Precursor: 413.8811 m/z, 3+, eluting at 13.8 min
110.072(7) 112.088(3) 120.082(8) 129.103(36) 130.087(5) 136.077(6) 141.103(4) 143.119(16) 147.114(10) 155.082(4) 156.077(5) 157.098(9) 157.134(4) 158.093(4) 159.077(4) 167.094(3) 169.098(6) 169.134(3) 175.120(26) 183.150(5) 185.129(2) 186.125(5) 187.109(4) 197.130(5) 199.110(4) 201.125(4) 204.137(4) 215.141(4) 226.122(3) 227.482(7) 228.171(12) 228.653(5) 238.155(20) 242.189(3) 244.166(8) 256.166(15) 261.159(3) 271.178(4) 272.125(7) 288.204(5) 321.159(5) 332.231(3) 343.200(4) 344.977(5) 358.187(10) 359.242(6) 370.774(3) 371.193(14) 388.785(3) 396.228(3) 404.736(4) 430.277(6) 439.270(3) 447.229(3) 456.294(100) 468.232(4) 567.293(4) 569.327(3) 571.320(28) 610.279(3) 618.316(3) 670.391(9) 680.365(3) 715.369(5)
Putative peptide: AAH[+57.0215]LC[+57.0215]AEAALR (very low); alternatively [+57.0215]-AAHLC[+57.0215]AEAALR (very low)
The doubt is over which residue is modified.
Precursor neutral mass: 1238.621 Da
Peak annotations, assuming the first:
H immonium: 110.072
R-NH3 immonium: 112.088
y1-NH3: 158.093
y1: 175.120
y2-NH3: 271.178
y2: 288.204
y3: 359.242
y4: 430.277
b5: 610.279

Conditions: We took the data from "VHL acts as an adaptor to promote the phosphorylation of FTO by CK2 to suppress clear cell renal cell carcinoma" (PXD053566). The sample comes from Homo sapiens. Protease used: trypsin. MS/MS on Q Exactive HF, fragmentation by HCD.